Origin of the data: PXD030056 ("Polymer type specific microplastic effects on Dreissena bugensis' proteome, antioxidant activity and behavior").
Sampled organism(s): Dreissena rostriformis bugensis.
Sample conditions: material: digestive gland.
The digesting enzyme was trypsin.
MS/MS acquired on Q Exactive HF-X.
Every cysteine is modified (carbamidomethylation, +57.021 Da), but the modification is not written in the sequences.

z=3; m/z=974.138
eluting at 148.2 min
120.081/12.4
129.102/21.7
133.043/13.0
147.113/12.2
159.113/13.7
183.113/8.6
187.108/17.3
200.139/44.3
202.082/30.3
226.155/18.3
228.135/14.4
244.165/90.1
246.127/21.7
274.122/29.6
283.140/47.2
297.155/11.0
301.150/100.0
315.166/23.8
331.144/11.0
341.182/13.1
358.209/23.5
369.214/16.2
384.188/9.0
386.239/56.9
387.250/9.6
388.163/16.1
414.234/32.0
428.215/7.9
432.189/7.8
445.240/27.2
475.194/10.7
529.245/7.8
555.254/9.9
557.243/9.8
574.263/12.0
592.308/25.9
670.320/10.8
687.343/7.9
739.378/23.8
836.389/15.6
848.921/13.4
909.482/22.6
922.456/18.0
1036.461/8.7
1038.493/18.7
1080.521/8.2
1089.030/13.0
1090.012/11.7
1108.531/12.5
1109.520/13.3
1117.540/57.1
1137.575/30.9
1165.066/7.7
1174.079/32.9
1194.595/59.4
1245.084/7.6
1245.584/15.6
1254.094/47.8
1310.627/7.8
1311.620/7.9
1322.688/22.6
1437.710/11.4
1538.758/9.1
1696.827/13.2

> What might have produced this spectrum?
1. VSNICLGTMTFGTTDKGPMGLFFSNPK (almost certain)

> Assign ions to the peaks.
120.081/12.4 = immonium F
129.102/21.7 = y1-H2O
133.043/13.0 = immonium C(cam)
147.113/12.2 = y1
159.113/13.7 = a2
183.113/8.6 = none
187.108/17.3 = b2
200.139/44.3 = NI-CO internal
202.082/30.3 = SN internal
226.155/18.3 = y2-H2O
228.135/14.4 = NI internal
244.165/90.1 = y2
246.127/21.7 = IC-CO internal
274.122/29.6 = IC internal
283.140/47.2 = b3-H2O
297.155/11.0 = SNI-H2O internal
301.150/100.0 = b3
315.166/23.8 = SNI internal
331.144/11.0 = CLG internal
341.182/13.1 = y3-NH3
358.209/23.5 = y3
369.214/16.2 = none
384.188/9.0 = none
386.239/56.9 = a4
387.250/9.6 = none
388.163/16.1 = NIC internal
414.234/32.0 = b4
428.215/7.9 = y4-NH3
432.189/7.8 = CLGT internal
445.240/27.2 = y4
475.194/10.7 = SNIC internal
529.245/7.8 = none
555.254/9.9 = none
557.243/9.8 = b5-NH3
574.263/12.0 = b5
592.308/25.9 = y5
670.320/10.8 = b6-NH3
687.343/7.9 = b6
739.378/23.8 = y6
836.389/15.6 = none
848.921/13.4 = y16 2+
909.482/22.6 = y8
922.456/18.0 = y17 2+
1036.461/8.7 = none
1038.493/18.7 = y19 2+
1080.521/8.2 = y20-NH3 2+
1089.030/13.0 = y20 2+
1090.012/11.7 = none
1108.531/12.5 = y21-H2O 2+
1109.520/13.3 = none
1117.540/57.1 = y21 2+
1137.575/30.9 = y10
1165.066/7.7 = b22 2+
1174.079/32.9 = y22 2+
1194.595/59.4 = y11
1245.084/7.6 = y23-H2O 2+
1245.584/15.6 = y23-NH3 2+
1254.094/47.8 = y23 2+
1310.627/7.8 = y24 2+
1311.620/7.9 = none
1322.688/22.6 = y12
1437.710/11.4 = y13
1538.758/9.1 = y14
1696.827/13.2 = y16

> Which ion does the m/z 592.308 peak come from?
For m/z 592.308, the assignment is y5: the last 5 residues (FSNPK), charge 1+.

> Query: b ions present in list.
b2, b3, b4, b5, b6 and b22.

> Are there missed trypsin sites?
Count: 1. Location: after K16.

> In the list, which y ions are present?
y1, y2, y3, y4, y5, y6, y8, y10, y11, y12, y13, y14, y16, y17, y19, y20, y21, y22, y23 and y24.